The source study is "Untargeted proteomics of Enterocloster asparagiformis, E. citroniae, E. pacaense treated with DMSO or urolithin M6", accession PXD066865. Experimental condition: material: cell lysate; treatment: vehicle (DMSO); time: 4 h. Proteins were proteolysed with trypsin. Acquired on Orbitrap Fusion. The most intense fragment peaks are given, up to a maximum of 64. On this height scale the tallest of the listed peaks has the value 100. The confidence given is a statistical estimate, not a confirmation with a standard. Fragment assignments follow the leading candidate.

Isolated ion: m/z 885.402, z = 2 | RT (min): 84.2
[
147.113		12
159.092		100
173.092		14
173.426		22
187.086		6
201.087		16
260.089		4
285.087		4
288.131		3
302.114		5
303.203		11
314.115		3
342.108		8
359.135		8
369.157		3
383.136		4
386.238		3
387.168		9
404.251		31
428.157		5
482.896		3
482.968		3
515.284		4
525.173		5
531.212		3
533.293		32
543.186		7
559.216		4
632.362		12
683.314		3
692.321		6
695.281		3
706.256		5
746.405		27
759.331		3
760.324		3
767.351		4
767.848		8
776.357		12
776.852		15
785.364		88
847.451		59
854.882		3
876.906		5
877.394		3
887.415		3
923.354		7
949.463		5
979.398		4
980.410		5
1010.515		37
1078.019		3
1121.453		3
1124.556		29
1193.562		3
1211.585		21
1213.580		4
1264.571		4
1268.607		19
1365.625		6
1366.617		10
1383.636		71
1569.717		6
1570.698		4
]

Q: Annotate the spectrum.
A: 147.113 y1 +K | 303.203 y3 +GV | 404.251 y4 +T | 533.293 y5 +E | 632.362 y6 +V | 746.405 y7 +N | 847.451 y8 +T | 1010.515 y9 +Y | 1124.556 y10 +N | 1211.585 y11 +S | 1268.607 y12 +G | 1383.636 y13 +N[+0.9840] | 692.321 y13 2+ | 1569.717 y14 +W | 785.364 y14 2+ | 201.087 b2 +AE | 387.168 b3 +W | 559.216 b5 +N[+0.9840]G | 923.354 b8 +SNY | 386.238 y4-H2O | 515.284 y5-H2O | 1365.625 y13-H2O | 1366.617 y13-NH3 | 683.314 y13-H2O 2+ | 776.357 y14-H2O 2+ | 776.852 y14-NH3 2+ | 369.157 b3-H2O | 173.092 a2 | 260.089 int. N[+0.9840]GS | 302.114 int. WN[+0.9840] | 359.135 int. WN[+0.9840]G | 159.092 immonium W

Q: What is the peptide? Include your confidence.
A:
1. AEWN[+0.9840]GSNYTNVETGVK (prob. 99%)

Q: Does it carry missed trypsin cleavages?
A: Zero missed sites.

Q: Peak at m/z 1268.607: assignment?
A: Peak m/z 1268.607 -> y12: the last 12 residues (GSNYTNVETGVK), charge 1+.

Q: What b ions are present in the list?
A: b2, b3, b5 and b8.

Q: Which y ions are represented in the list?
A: y1, y3, y4, y5, y6, y7, y8, y9, y10, y11, y12, y13 and y14.